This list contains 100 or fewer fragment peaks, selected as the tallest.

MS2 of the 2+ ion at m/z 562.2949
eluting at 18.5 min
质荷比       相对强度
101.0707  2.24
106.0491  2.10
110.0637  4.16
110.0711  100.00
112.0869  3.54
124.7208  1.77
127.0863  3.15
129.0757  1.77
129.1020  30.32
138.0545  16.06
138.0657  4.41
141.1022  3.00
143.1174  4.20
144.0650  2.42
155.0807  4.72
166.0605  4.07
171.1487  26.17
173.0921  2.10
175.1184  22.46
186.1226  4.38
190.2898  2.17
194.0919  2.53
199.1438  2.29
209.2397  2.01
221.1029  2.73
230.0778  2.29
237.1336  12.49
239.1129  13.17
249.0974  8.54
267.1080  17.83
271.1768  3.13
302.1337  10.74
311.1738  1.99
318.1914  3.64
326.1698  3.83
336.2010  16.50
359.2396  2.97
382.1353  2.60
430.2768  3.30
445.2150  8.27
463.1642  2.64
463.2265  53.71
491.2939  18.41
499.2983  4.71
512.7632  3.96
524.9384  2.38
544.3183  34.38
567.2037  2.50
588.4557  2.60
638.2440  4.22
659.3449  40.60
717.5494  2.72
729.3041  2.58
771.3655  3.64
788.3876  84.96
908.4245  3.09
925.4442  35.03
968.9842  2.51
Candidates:
1. VVHEDNAAIR (confidence 99%)
Formula: C47H78N16O16 | Monoisotopic mass: 1122.5782 Da | Explained intensity: 75% | Backbone bonds with an ion: 8 of 9 | Organism: Bacillus subtilis | Observed mass: 1122.575 Da
Assignments: 110.0711 immonium H, 112.0869 immonium R-NH3, 171.1487 a2, 175.1184 y1, 199.1438 b2, 230.0778 internal DN, 237.1336 internal VH, 239.1129 internal HE-CO, 249.0974 internal HE-H2O, 267.1080 internal HE, 271.1768 y2-NH3, 318.1914 b3-H2O, 336.2010 b3, 359.2396 y3, 382.1353 internal HED, 430.2768 y4, 463.2265 y8++, 512.7632 y9++, 544.3183 y5, 659.3449 y6, 771.3655 y7-NH3, 788.3876 y7, 908.4245 y8-NH3, 925.4442 y8

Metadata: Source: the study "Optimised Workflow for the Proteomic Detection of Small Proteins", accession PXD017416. Species of origin: Bacillus subtilis subsp. subtilis str. 168. Conditions of this sample: strain: 168 trp+; material: cells (intracellular proteins); extract: Lys-C digest; method: Q Exactive, HCD. For these spectra the fragmentation method was HCD.